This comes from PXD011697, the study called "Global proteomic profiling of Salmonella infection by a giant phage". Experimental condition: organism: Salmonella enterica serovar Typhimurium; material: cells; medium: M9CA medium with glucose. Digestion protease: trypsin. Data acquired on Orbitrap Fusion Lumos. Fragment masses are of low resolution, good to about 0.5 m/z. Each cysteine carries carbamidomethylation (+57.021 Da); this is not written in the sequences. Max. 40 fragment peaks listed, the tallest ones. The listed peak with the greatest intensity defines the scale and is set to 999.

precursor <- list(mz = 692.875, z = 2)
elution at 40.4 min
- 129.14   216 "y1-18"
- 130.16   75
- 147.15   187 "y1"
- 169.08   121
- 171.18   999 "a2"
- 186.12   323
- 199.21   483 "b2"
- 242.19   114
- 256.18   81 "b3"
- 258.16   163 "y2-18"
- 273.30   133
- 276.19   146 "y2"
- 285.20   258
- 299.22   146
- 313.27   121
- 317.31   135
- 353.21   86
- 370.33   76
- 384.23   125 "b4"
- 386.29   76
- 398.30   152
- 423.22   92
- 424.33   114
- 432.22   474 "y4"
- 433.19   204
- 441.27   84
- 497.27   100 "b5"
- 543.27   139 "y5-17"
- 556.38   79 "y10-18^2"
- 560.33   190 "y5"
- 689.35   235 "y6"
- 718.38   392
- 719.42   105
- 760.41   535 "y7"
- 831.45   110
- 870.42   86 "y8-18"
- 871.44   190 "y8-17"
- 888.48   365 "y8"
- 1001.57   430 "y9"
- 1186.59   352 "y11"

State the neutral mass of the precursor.
1383.735 Da, the result of (m/z minus 1.00728) times 2.

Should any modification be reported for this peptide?
No, there is none to report.

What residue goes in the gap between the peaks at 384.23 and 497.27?
For a gap of 113.04, the match is leucine or isoleucine (L/I), with residue mass 113.08.

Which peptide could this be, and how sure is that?
VVGQLQAEQGVEK
Assignment confidence: 99%

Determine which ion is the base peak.
The annotation at m/z 171.18 is a2, which stands for the first 2 residues (VV), charge 1+, minus CO.

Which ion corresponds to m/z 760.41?
m/z 760.41 corresponds to y7, i.e. the last 7 residues (AEQGVEK), charge 1+.

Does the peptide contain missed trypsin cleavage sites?
None were missed.

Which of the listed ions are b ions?
b2, b3, b4 and b5.